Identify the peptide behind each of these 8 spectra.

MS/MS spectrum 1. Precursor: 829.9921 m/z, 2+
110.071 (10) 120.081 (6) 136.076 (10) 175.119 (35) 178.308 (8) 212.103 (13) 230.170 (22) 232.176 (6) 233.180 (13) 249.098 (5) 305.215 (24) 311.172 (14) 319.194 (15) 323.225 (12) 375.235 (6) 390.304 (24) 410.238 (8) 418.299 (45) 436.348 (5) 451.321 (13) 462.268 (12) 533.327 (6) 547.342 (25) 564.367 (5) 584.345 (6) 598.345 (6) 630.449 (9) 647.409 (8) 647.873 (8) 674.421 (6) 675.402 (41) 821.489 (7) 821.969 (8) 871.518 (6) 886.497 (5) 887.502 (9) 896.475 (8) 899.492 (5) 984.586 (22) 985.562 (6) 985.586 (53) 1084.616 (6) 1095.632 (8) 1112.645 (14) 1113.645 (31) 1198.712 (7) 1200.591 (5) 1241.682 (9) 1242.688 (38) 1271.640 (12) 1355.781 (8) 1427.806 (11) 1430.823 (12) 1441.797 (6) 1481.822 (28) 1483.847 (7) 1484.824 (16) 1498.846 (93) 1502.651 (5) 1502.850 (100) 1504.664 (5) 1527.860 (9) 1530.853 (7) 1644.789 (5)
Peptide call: (tmtpro)-LEQPNVVISLSR (99%)
Theoretical neutral mass: 1657.9688 Da | Precursor error: +0.5 ppm | Intensity explained: 30% | Cleavages seen: 8 of 11 | Precursor neutral mass: 1657.970 Da
Ions assigned:
110.071 (10)[unassigned] 120.081 (6)[unassigned] 136.076 (10)[unassigned] 175.119 (35)[y1] 178.308 (8)[unassigned] 212.103 (13)[unassigned] 230.170 (22)[unassigned] 232.176 (6)[unassigned] 233.180 (13)[unassigned] 249.098 (5)[unassigned] 305.215 (24)[whole tag] 311.172 (14)[int(PNV)] 319.194 (15)[unassigned] 323.225 (12)[unassigned] 375.235 (6)[y3] 390.304 (24)[a1] 410.238 (8)[int(PNVV)] 418.299 (45)[b1] 436.348 (5)[unassigned] 451.321 (13)[unassigned] 462.268 (12)[y4] 533.327 (6)[unassigned] 547.342 (25)[b2] 564.367 (5)[unassigned] 584.345 (6)[unassigned] 598.345 (6)[unassigned] 630.449 (9)[unassigned] 647.409 (8)[a3] 647.873 (8)[unassigned] 674.421 (6)[y6] 675.402 (41)[b3] 821.489 (7)[unassigned] 821.969 (8)[unassigned] 871.518 (6)[unassigned] 886.497 (5)[b5] 887.502 (9)[unassigned] 896.475 (8)[unassigned] 899.492 (5)[unassigned] 984.586 (22)[y9] 985.562 (6)[b6] 985.586 (53)[unassigned] 1084.616 (6)[unassigned] 1095.632 (8)[unassigned] 1112.645 (14)[y10] 1113.645 (31)[unassigned] 1198.712 (7)[unassigned] 1200.591 (5)[unassigned] 1241.682 (9)[y11] 1242.688 (38)[unassigned] 1271.640 (12)[unassigned] 1355.781 (8)[unassigned] 1427.806 (11)[unassigned] 1430.823 (12)[unassigned] 1441.797 (6)[unassigned] 1481.822 (28)[unassigned] 1483.847 (7)[unassigned] 1484.824 (16)[unassigned] 1498.846 (93)[unassigned] 1502.651 (5)[unassigned] 1502.850 (100)[unassigned] 1504.664 (5)[unassigned] 1527.860 (9)[unassigned] 1530.853 (7)[unassigned] 1644.789 (5)[unassigned]

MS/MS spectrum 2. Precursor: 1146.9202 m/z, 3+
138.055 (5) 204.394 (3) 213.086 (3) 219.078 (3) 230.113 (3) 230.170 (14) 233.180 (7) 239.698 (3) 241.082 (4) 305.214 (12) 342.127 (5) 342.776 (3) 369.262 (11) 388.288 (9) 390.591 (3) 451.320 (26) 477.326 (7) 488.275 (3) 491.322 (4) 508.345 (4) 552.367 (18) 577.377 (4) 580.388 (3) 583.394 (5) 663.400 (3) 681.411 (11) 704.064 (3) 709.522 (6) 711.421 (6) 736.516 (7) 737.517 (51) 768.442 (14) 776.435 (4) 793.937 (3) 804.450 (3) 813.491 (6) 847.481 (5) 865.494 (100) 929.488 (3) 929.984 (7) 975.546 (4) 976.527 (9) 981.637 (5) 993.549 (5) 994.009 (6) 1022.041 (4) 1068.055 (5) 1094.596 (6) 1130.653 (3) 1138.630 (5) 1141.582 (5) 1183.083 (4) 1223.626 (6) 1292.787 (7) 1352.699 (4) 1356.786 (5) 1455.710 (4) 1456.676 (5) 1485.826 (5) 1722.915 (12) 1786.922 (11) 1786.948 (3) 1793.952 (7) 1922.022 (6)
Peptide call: (tmtpro)-K(tmtpro)PFM(ox)LDEEGDAQTEETQPSETK(tmtpro) (99%)
Theoretical neutral mass: 3437.7330 Da | Precursor error: +1.7 ppm | Intensity explained: 67% | Cleavages seen: 13 of 21 | Precursor neutral mass: 3437.739 Da
Ions assigned:
138.055 (5)[unassigned] 204.394 (3)[unassigned] 213.086 (3)[unassigned] 219.078 (3)[unassigned] 230.113 (3)[int(QT)] 230.170 (14)[unassigned] 233.180 (7)[unassigned] 239.698 (3)[unassigned] 241.082 (4)[unassigned] 305.214 (12)[whole tag] 342.127 (5)[unassigned] 342.776 (3)[unassigned] 369.262 (11)[b1++] 388.288 (9)[unassigned] 390.591 (3)[unassigned] 451.320 (26)[y1] 477.326 (7)[unassigned] 488.275 (3)[y6-H2O++] 491.322 (4)[b3++] 508.345 (4)[unassigned] 552.367 (18)[y2] 577.377 (4)[unassigned] 580.388 (3)[unassigned] 583.394 (5)[unassigned] 663.400 (3)[y3-H2O] 681.411 (11)[y3] 704.064 (3)[unassigned] 709.522 (6)[a1] 711.421 (6)[unassigned] 736.516 (7)[unassigned] 737.517 (51)[b1] 768.442 (14)[y4] 776.435 (4)[unassigned] 793.937 (3)[unassigned] 804.450 (3)[unassigned] 813.491 (6)[unassigned] 847.481 (5)[y5-H2O] 865.494 (100)[y5] 929.488 (3)[b11++] 929.984 (7)[unassigned] 975.546 (4)[y6-H2O] 976.527 (9)[y6-NH3] 981.637 (5)[b3] 993.549 (5)[y6] 994.009 (6)[unassigned] 1022.041 (4)[unassigned] 1068.055 (5)[unassigned] 1094.596 (6)[y7] 1130.653 (3)[unassigned] 1138.630 (5)[unassigned] 1141.582 (5)[unassigned] 1183.083 (4)[unassigned] 1223.626 (6)[unassigned] 1292.787 (7)[b6-CH4SO] 1352.699 (4)[unassigned] 1356.786 (5)[b6] 1455.710 (4)[unassigned] 1456.676 (5)[unassigned] 1485.826 (5)[b7] 1722.915 (12)[b10-CH4SO] 1786.922 (11)[b10] 1786.948 (3)[unassigned] 1793.952 (7)[b11-CH4SO] 1922.022 (6)[b12-CH4SO]

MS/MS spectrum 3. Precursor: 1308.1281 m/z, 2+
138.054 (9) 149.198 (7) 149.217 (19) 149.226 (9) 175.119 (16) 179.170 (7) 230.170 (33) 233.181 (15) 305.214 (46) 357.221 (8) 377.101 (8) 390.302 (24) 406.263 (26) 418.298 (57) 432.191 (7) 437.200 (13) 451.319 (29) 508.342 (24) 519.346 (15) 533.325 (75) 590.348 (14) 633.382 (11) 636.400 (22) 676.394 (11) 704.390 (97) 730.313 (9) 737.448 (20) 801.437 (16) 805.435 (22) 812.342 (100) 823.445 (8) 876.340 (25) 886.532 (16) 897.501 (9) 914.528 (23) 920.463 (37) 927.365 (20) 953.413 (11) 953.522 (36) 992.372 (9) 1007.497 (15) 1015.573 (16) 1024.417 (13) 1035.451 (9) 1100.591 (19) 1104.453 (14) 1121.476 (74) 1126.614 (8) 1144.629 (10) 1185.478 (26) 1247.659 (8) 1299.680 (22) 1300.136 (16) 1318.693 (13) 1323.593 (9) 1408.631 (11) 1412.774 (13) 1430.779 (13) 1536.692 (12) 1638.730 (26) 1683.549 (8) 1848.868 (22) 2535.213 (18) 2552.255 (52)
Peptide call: [+304.2071]-LDGNPLTQSSLPPDM[+15.9949]YEC[+45.9877]LR (90%)
Precursor neutral mass: 2614.242 Da
Ions assigned:
138.054 (9)[unassigned] 149.198 (7)[unassigned] 149.217 (19)[unassigned] 149.226 (9)[unassigned] 175.119 (16)[y1] 179.170 (7)[unassigned] 230.170 (33)[unassigned] 233.181 (15)[unassigned] 305.214 (46)[whole tag] 357.221 (8)[unassigned] 377.101 (8)[unassigned] 390.302 (24)[a1] 406.263 (26)[unassigned] 418.298 (57)[b1] 432.191 (7)[unassigned] 437.200 (13)[y3] 451.319 (29)[unassigned] 508.342 (24)[unassigned] 519.346 (15)[unassigned] 533.325 (75)[b2] 590.348 (14)[b3] 633.382 (11)[unassigned] 636.400 (22)[unassigned] 676.394 (11)[a4] 704.390 (97)[b4] 730.313 (9)[unassigned] 737.448 (20)[unassigned] 801.437 (16)[b5] 805.435 (22)[unassigned] 812.342 (100)[y6-CH4SO] 823.445 (8)[unassigned] 876.340 (25)[y6] 886.532 (16)[a6] 897.501 (9)[b6-NH3] 914.528 (23)[b6] 920.463 (37)[unassigned] 927.365 (20)[y7-CH4SO] 953.413 (11)[unassigned] 953.522 (36)[unassigned] 992.372 (9)[unassigned] 1007.497 (15)[unassigned] 1015.573 (16)[b7] 1024.417 (13)[y8-CH4SO] 1035.451 (9)[unassigned] 1100.591 (19)[unassigned] 1104.453 (14)[unassigned] 1121.476 (74)[y9-CH4SO] 1126.614 (8)[b8-NH3] 1144.629 (10)[unassigned] 1185.478 (26)[y9] 1247.659 (8)[unassigned] 1299.680 (22)[b10-H2O] 1300.136 (16)[unassigned] 1318.693 (13)[unassigned] 1323.593 (9)[unassigned] 1408.631 (11)[y12-CH4SO] 1412.774 (13)[b11-H2O] 1430.779 (13)[b11] 1536.692 (12)[unassigned] 1638.730 (26)[unassigned] 1683.549 (8)[unassigned] 1848.868 (22)[unassigned] 2535.213 (18)[unassigned] 2552.255 (52)[unassigned]

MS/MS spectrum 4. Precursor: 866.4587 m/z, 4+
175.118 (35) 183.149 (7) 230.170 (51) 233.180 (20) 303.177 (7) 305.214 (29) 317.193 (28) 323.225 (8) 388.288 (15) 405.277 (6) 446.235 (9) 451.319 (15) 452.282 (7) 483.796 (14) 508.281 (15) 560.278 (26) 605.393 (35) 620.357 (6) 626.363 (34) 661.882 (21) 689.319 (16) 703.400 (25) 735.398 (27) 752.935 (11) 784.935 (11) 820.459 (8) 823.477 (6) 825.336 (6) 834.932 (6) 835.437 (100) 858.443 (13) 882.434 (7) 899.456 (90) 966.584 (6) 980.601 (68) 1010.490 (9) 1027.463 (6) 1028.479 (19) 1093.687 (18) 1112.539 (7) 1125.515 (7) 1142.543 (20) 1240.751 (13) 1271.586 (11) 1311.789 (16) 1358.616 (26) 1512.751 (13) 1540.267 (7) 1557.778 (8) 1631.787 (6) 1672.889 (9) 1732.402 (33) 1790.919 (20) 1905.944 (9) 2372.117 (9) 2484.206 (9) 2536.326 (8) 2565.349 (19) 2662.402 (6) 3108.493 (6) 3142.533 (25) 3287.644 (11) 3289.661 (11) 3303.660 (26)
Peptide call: (tmtpro)-QK(tmtpro)DIFAMDDK(tmtpro)SENEPIENEAAR (99%)
Theoretical neutral mass: 3461.7918 Da | Precursor error: +4.0 ppm | Intensity explained: 40% | Cleavages seen: 15 of 21 | Precursor neutral mass: 3461.806 Da
Ions assigned:
175.118 (35)[y1] 183.149 (7)[unassigned] 230.170 (51)[unassigned] 233.180 (20)[unassigned] 303.177 (7)[unassigned] 305.214 (29)[whole tag] 317.193 (28)[y3] 323.225 (8)[unassigned] 388.288 (15)[unassigned] 405.277 (6)[a1] 446.235 (9)[y4] 451.319 (15)[unassigned] 452.282 (7)[unassigned] 483.796 (14)[unassigned] 508.281 (15)[unassigned] 560.278 (26)[y5] 605.393 (35)[unassigned] 620.357 (6)[unassigned] 626.363 (34)[unassigned] 661.882 (21)[unassigned] 689.319 (16)[y6] 703.400 (25)[unassigned] 735.398 (27)[unassigned] 752.935 (11)[unassigned] 784.935 (11)[unassigned] 820.459 (8)[unassigned] 823.477 (6)[unassigned] 825.336 (6)[unassigned] 834.932 (6)[unassigned] 835.437 (100)[unassigned] 858.443 (13)[unassigned] 882.434 (7)[y8-NH3] 899.456 (90)[y8] 966.584 (6)[unassigned] 980.601 (68)[b3] 1010.490 (9)[y9-H2O] 1027.463 (6)[unassigned] 1028.479 (19)[unassigned] 1093.687 (18)[b4] 1112.539 (7)[unassigned] 1125.515 (7)[y10-NH3] 1142.543 (20)[y10] 1240.751 (13)[b5] 1271.586 (11)[y11] 1311.789 (16)[b6] 1358.616 (26)[y12] 1512.751 (13)[unassigned] 1540.267 (7)[unassigned] 1557.778 (8)[unassigned] 1631.787 (6)[unassigned] 1672.889 (9)[b9] 1732.402 (33)[unassigned] 1790.919 (20)[y13] 1905.944 (9)[y14] 2372.117 (9)[unassigned] 2484.206 (9)[unassigned] 2536.326 (8)[unassigned] 2565.349 (19)[unassigned] 2662.402 (6)[unassigned] 3108.493 (6)[unassigned] 3142.533 (25)[unassigned] 3287.644 (11)[unassigned] 3289.661 (11)[unassigned] 3303.660 (26)[unassigned]

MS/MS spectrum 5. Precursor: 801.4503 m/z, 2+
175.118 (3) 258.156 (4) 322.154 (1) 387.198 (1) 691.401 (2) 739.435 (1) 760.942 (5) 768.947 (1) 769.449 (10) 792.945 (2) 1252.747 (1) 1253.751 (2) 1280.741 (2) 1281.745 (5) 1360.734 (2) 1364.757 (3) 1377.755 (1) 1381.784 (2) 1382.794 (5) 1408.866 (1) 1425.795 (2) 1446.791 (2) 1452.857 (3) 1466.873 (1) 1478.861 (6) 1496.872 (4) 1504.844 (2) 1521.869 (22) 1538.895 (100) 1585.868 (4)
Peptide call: (tmtpro)-K(tmtpro)REEEM(ox)R (90%)
Theoretical neutral mass: 1600.8852 Da | Precursor error: +0.5 ppm | Intensity explained: 12% | Cleavages seen: 2 of 6 | Precursor neutral mass: 1600.886 Da
Ions assigned:
175.118 (3)[y1] 258.156 (4)[y2-CH4SO] 322.154 (1)[y2] 387.198 (1)[y3-CH4SO] 691.401 (2)[unassigned] 739.435 (1)[unassigned] 760.942 (5)[unassigned] 768.947 (1)[unassigned] 769.449 (10)[parent-CH4SO++] 792.945 (2)[parent-NH3++] 1252.747 (1)[a5] 1253.751 (2)[unassigned] 1280.741 (2)[b5] 1281.745 (5)[unassigned] 1360.734 (2)[unassigned] 1364.757 (3)[unassigned] 1377.755 (1)[unassigned] 1381.784 (2)[unassigned] 1382.794 (5)[unassigned] 1408.866 (1)[unassigned] 1425.795 (2)[unassigned] 1446.791 (2)[unassigned] 1452.857 (3)[unassigned] 1466.873 (1)[unassigned] 1478.861 (6)[unassigned] 1496.872 (4)[unassigned] 1504.844 (2)[unassigned] 1521.869 (22)[unassigned] 1538.895 (100)[unassigned] 1585.868 (4)[unassigned]

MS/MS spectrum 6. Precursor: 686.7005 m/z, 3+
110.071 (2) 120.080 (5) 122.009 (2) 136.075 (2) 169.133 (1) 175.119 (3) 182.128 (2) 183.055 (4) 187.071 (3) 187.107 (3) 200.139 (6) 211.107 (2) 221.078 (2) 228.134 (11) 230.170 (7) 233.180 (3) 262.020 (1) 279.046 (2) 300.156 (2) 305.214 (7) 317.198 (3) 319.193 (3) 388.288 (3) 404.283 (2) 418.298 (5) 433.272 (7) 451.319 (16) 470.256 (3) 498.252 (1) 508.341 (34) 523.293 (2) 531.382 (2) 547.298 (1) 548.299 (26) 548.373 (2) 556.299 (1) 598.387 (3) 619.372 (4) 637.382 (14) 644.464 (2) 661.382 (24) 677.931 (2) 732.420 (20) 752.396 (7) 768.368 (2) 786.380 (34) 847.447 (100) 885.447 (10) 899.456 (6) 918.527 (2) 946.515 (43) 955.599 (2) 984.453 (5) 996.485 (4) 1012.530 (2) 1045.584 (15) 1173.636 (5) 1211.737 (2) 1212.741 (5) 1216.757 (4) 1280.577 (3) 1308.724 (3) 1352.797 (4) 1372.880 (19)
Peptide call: [+304.2071]-QDLADVVQVC[+45.9877]EGK[+304.2071] (90%)
Precursor neutral mass: 2057.080 Da
Ions assigned:
110.071 (2)[unassigned] 120.080 (5)[unassigned] 122.009 (2)[unassigned] 136.075 (2)[unassigned] 169.133 (1)[unassigned] 175.119 (3)[unassigned] 182.128 (2)[unassigned] 183.055 (4)[unassigned] 187.071 (3)[int(AD)] 187.107 (3)[unassigned] 200.139 (6)[int(VQ-CO)] 211.107 (2)[unassigned] 221.078 (2)[unassigned] 228.134 (11)[int(VQ)] 230.170 (7)[unassigned] 233.180 (3)[unassigned] 262.020 (1)[unassigned] 279.046 (2)[int(C[+45.9877]E)] 300.156 (2)[int(DLA)] 305.214 (7)[whole tag] 317.198 (3)[unassigned] 319.193 (3)[y3++] 388.288 (3)[unassigned] 404.283 (2)[unassigned] 418.298 (5)[unassigned] 433.272 (7)[b1] 451.319 (16)[y1] 470.256 (3)[unassigned] 498.252 (1)[y6-H2O++] 508.341 (34)[y2] 523.293 (2)[unassigned] 531.382 (2)[unassigned] 547.298 (1)[unassigned] 548.299 (26)[b2] 548.373 (2)[unassigned] 556.299 (1)[unassigned] 598.387 (3)[unassigned] 619.372 (4)[y3-H2O] 637.382 (14)[y3] 644.464 (2)[unassigned] 661.382 (24)[b3] 677.931 (2)[unassigned] 732.420 (20)[b4] 752.396 (7)[unassigned] 768.368 (2)[y4-H2O] 786.380 (34)[y4] 847.447 (100)[b5] 885.447 (10)[y5] 899.456 (6)[unassigned] 918.527 (2)[unassigned] 946.515 (43)[b6] 955.599 (2)[unassigned] 984.453 (5)[unassigned] 996.485 (4)[y6-NH3] 1012.530 (2)[unassigned] 1045.584 (15)[b7] 1173.636 (5)[b8] 1211.737 (2)[unassigned] 1212.741 (5)[unassigned] 1216.757 (4)[unassigned] 1280.577 (3)[unassigned] 1308.724 (3)[unassigned] 1352.797 (4)[unassigned] 1372.880 (19)[unassigned]

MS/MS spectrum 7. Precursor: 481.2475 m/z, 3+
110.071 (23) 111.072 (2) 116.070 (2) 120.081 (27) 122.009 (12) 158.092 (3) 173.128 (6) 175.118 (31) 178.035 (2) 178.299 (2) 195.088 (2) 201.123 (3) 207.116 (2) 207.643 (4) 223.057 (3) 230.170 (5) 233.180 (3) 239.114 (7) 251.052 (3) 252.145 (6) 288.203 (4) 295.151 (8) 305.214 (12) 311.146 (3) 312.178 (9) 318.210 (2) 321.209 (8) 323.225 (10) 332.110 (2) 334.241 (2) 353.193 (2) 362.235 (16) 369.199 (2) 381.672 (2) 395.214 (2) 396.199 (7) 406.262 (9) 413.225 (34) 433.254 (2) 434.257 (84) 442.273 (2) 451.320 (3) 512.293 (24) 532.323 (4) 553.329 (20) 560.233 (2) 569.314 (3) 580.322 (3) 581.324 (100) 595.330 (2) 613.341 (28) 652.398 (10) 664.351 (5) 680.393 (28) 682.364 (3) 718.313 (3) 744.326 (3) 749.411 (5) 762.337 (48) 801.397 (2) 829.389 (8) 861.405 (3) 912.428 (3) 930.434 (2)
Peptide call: [+304.2071]-EFVC[+45.9877]TVTHR (90%)
Precursor neutral mass: 1440.721 Da
Ions assigned:
110.071 (23)[imm(H)] 111.072 (2)[unassigned] 116.070 (2)[unassigned] 120.081 (27)[imm(F)] 122.009 (12)[unassigned] 158.092 (3)[y1-NH3] 173.128 (6)[int(TV-CO)] 175.118 (31)[y1] 178.035 (2)[unassigned] 178.299 (2)[unassigned] 195.088 (2)[unassigned] 201.123 (3)[int(TV)] 207.116 (2)[y3++] 207.643 (4)[unassigned] 223.057 (3)[int(C[+45.9877]T-CO)] 230.170 (5)[unassigned] 233.180 (3)[unassigned] 239.114 (7)[int(TH)] 251.052 (3)[int(C[+45.9877]T)] 252.145 (6)[unassigned] 288.203 (4)[unassigned] 295.151 (8)[y2-NH3] 305.214 (12)[whole tag] 311.146 (3)[unassigned] 312.178 (9)[y2] 318.210 (2)[unassigned] 321.209 (8)[unassigned] 323.225 (10)[unassigned] 332.110 (2)[unassigned] 334.241 (2)[unassigned] 353.193 (2)[unassigned] 362.235 (16)[unassigned] 369.199 (2)[unassigned] 381.672 (2)[y6++] 395.214 (2)[y3-H2O] 396.199 (7)[y3-NH3] 406.262 (9)[a1] 413.225 (34)[y3] 433.254 (2)[unassigned] 434.257 (84)[b1] 442.273 (2)[unassigned] 451.320 (3)[unassigned] 512.293 (24)[y4] 532.323 (4)[unassigned] 553.329 (20)[a2] 560.233 (2)[unassigned] 569.314 (3)[unassigned] 580.322 (3)[unassigned] 581.324 (100)[b2] 595.330 (2)[y5-H2O] 613.341 (28)[y5] 652.398 (10)[a3] 664.351 (5)[unassigned] 680.393 (28)[b3] 682.364 (3)[unassigned] 718.313 (3)[unassigned] 744.326 (3)[y6-H2O] 749.411 (5)[unassigned] 762.337 (48)[y6] 801.397 (2)[a4] 829.389 (8)[b4] 861.405 (3)[y7] 912.428 (3)[b5-H2O] 930.434 (2)[b5]

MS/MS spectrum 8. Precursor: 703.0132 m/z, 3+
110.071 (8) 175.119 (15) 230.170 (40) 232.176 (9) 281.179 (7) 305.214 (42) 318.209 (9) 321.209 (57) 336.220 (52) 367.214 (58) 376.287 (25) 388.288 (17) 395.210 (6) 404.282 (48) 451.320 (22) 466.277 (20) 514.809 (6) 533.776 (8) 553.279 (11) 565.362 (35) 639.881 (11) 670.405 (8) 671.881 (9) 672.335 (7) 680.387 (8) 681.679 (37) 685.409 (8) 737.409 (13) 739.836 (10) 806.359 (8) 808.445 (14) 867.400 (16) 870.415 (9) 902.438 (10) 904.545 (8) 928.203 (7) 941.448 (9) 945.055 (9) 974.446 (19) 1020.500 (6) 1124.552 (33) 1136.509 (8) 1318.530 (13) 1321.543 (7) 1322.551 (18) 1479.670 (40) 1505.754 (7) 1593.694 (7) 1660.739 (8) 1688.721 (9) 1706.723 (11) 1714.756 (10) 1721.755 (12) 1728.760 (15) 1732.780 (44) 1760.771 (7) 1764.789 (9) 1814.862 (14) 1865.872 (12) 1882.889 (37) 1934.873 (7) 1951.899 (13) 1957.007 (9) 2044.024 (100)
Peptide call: [+304.2071]-VC[+45.9877]QGEREM[+15.9949]AGDNK[+304.2071] (90%)
Precursor neutral mass: 2106.018 Da
Ions assigned:
110.071 (8)[unassigned] 175.119 (15)[unassigned] 230.170 (40)[unassigned] 232.176 (9)[unassigned] 281.179 (7)[unassigned] 305.214 (42)[whole tag] 318.209 (9)[unassigned] 321.209 (57)[unassigned] 336.220 (52)[unassigned] 367.214 (58)[unassigned] 376.287 (25)[a1] 388.288 (17)[unassigned] 395.210 (6)[unassigned] 404.282 (48)[b1] 451.320 (22)[y1] 466.277 (20)[unassigned] 514.809 (6)[unassigned] 533.776 (8)[unassigned] 553.279 (11)[b2] 565.362 (35)[y2] 639.881 (11)[unassigned] 670.405 (8)[unassigned] 671.881 (9)[unassigned] 672.335 (7)[unassigned] 680.387 (8)[y3] 681.679 (37)[parent-CH4SO+++] 685.409 (8)[unassigned] 737.409 (13)[y4] 739.836 (10)[unassigned] 806.359 (8)[unassigned] 808.445 (14)[y5] 867.400 (16)[b5] 870.415 (9)[unassigned] 902.438 (10)[unassigned] 904.545 (8)[unassigned] 928.203 (7)[unassigned] 941.448 (9)[unassigned] 945.055 (9)[unassigned] 974.446 (19)[unassigned] 1020.500 (6)[unassigned] 1124.552 (33)[unassigned] 1136.509 (8)[unassigned] 1318.530 (13)[unassigned] 1321.543 (7)[unassigned] 1322.551 (18)[unassigned] 1479.670 (40)[unassigned] 1505.754 (7)[unassigned] 1593.694 (7)[unassigned] 1660.739 (8)[unassigned] 1688.721 (9)[unassigned] 1706.723 (11)[unassigned] 1714.756 (10)[unassigned] 1721.755 (12)[unassigned] 1728.760 (15)[unassigned] 1732.780 (44)[unassigned] 1760.771 (7)[unassigned] 1764.789 (9)[unassigned] 1814.862 (14)[unassigned] 1865.872 (12)[unassigned] 1882.889 (37)[unassigned] 1934.873 (7)[unassigned] 1951.899 (13)[unassigned] 1957.007 (9)[unassigned] 2044.024 (100)[unassigned]

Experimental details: Taxonomy: Mus musculus. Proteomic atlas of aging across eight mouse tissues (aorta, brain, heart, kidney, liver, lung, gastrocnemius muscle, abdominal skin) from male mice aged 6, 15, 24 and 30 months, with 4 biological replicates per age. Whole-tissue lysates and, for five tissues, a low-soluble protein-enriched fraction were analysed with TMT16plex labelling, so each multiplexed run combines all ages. The digesting enzyme was trypsin. Measured on Orbitrap Fusion Lumos.